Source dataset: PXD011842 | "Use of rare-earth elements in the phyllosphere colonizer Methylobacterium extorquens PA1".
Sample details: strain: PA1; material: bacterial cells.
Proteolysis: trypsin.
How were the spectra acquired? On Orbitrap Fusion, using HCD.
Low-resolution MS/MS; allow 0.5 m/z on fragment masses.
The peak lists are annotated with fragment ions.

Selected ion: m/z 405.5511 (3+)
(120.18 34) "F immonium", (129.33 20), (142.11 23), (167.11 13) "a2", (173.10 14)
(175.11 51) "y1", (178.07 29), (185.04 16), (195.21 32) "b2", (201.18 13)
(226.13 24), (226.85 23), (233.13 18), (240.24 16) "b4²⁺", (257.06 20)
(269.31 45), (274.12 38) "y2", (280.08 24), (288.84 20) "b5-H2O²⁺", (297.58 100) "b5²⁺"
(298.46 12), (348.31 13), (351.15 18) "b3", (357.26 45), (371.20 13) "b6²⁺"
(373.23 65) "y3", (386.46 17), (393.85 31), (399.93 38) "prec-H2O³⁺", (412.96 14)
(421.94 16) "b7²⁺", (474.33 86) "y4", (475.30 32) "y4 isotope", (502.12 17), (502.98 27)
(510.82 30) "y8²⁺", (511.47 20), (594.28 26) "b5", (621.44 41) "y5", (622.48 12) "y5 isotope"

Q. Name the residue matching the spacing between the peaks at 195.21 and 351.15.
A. Here the gap is 155.94, a match for arginine (R) with its residue mass of 156.10.

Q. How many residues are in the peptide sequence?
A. Length: 10 residues.

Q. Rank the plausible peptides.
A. GHRQDFTVVR [near certain, 99%]

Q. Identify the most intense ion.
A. mz=297.58; ion=b5²⁺; description=the first 5 residues (GHRQD), charge 2+

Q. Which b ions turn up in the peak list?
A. b2, b3, b4, b5, b6 and b7.

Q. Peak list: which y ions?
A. y1, y2, y3, y4, y5 and y8.

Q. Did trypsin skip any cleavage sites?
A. After R3; 1 in total.